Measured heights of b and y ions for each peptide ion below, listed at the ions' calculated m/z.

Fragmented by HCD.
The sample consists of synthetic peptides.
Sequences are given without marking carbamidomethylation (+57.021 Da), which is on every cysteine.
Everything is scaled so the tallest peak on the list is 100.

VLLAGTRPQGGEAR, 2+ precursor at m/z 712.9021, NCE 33
246.156, 100 y_2; 1179.648, 69 b_12; 714.353, 51 y_7
213.160, 42 b_2; 175.119, 31 y_1; 711.451, 21 b_7
326.244, 20 b_3; 1250.685, 15 b_13; 606.826, 8 y_12++
397.281, 7 b_4; 550.284, 5 y_11++; 1050.605, 5 b_11
486.254, 4 y_9++; 489.242, 4 y_5; 514.765, 4 y_10++
663.368, 4 y_13++; 936.562, 3 b_9

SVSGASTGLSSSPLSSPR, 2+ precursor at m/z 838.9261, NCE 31
917.469, 100 y_9; 1087.574, 75 y_11; 1275.654, 50 y_13
656.373, 47 y_6; 830.437, 47 y_8; 1188.622, 45 y_12
743.405, 27 y_7; 1030.553, 26 y_10; 187.108, 18 b_2
272.172, 16 y_2; 359.204, 14 y_3; 446.236, 13 y_4
1490.745, 13 y_16; 402.198, 9 b_5; 1403.713, 8 y_15
1346.691, 6 y_14; 274.140, 5 b_3; 331.161, 5 b_4
175.119, 3 y_1; 489.230, 3 b_6; 559.320, 2 y_5
647.299, 2 b_8; 760.384, 2 b_9; 590.278, 1 b_7
745.876, 1 y_16++; 847.416, 1 b_10

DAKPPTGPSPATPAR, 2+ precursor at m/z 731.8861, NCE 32
574.807, 100 y_12++; 1148.606, 18 y_12; 1051.553, 7 y_11
526.280, 5 y_11++; 638.854, 4 y_13++; 412.219, 3 b_4
674.373, 3 y_14++; 796.431, 3 y_8; 853.453, 3 y_9
954.500, 2 y_10; 175.119, 1 y_1; 315.166, 1 b_3
343.209, 1 y_3; 612.346, 1 y_6

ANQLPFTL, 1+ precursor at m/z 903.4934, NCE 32
314.146, 100 b_3; 477.271, 74 y_4; 427.230, 20 b_4
233.150, 19 y_2; 186.087, 16 b_2; 590.355, 10 y_5
380.218, 8 y_3; 772.399, 3 b_7; 524.283, 2 b_5
671.351, 1 b_6

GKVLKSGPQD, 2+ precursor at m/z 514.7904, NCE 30
186.124, 100 b_2; 843.457, 89 y_8; 744.389, 88 y_7
631.305, 34 y_6; 285.192, 32 b_3; 398.276, 23 b_4
359.156, 14 y_3; 503.210, 12 y_5; 134.045, 10 y_1
448.272, 10 b_9++; 486.280, 9 y_9++

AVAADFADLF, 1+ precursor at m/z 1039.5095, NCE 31
242.150, 100 b_3; 428.214, 75 b_5; 575.282, 68 b_6
171.113, 59 b_2; 761.346, 49 b_8; 313.187, 45 b_4
646.320, 25 b_7; 279.170, 11 y_2; 166.086, 3 y_1

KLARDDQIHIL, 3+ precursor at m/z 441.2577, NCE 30
539.294, 100 b_9++; 597.336, 63 y_10++; 540.793, 35 y_9++
245.186, 25 y_2; 132.102, 20 y_1; 940.521, 18 b_8
470.764, 17 b_8++; 382.245, 12 y_3; 414.222, 10 b_7++
595.836, 7 b_10++; 350.193, 6 b_6++; 827.437, 6 b_7
242.186, 3 b_2; 623.388, 2 y_5

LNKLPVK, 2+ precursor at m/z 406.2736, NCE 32
343.234, 100 y_3; 147.113, 52 y_1; 698.456, 41 y_6
456.318, 33 y_4; 584.413, 24 y_5; 349.732, 20 y_6++
356.229, 18 b_3; 469.313, 14 b_4; 228.134, 11 b_2
246.181, 10 y_2; 566.366, 5 b_5

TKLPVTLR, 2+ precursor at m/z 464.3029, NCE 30
585.372, 100 y_5; 698.456, 46 y_6; 230.150, 27 b_2
343.234, 25 b_3; 270.181, 12 b_5++; 175.119, 5 y_1
293.190, 5 y_5++; 349.732, 2 y_6++; 389.251, 2 y_3
488.319, 2 y_4; 413.779, 1 y_7++

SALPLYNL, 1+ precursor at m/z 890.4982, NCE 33
619.345, 100 y_5; 369.213, 25 b_4; 272.160, 19 b_3
732.429, 10 y_6; 409.208, 9 y_3; 482.297, 5 b_5
159.076, 4 b_2

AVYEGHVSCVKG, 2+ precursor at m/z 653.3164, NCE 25
568.264, 100 y_10++; 1102.499, 49 b_10; 843.414, 44 y_8
1135.520, 41 y_10; 204.134, 33 y_2; 972.457, 23 y_9
550.265, 21 y_5; 756.367, 19 b_7; 171.113, 17 b_2
617.798, 15 y_11++; 649.334, 14 y_6; 486.732, 13 y_9++
334.176, 12 b_3; 1003.430, 12 b_9; 463.233, 11 y_4
657.299, 11 b_6; 786.393, 11 y_7; 303.203, 7 y_3

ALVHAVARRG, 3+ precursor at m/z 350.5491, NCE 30
433.259, 100 y_8++; 383.725, 79 y_7++; 315.196, 26 y_6++
489.801, 16 y_9++; 185.128, 13 b_2; 629.384, 9 y_6
558.347, 3 y_5

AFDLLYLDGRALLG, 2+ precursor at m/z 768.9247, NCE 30
334.140, 100 b_3; 977.541, 98 y_9; 814.478, 46 y_8
447.224, 38 b_4; 586.367, 38 y_6; 701.394, 36 y_7
1090.625, 36 y_10; 189.123, 19 y_2; 219.113, 19 b_2
560.308, 17 b_5; 1348.726, 17 b_12; 582.806, 8 b_10++
1318.737, 8 y_12; 723.371, 7 b_6; 1203.710, 6 y_11
1164.605, 5 b_10; 618.325, 4 b_11++; 489.274, 3 y_9++
529.346, 3 y_5; 836.455, 1 b_7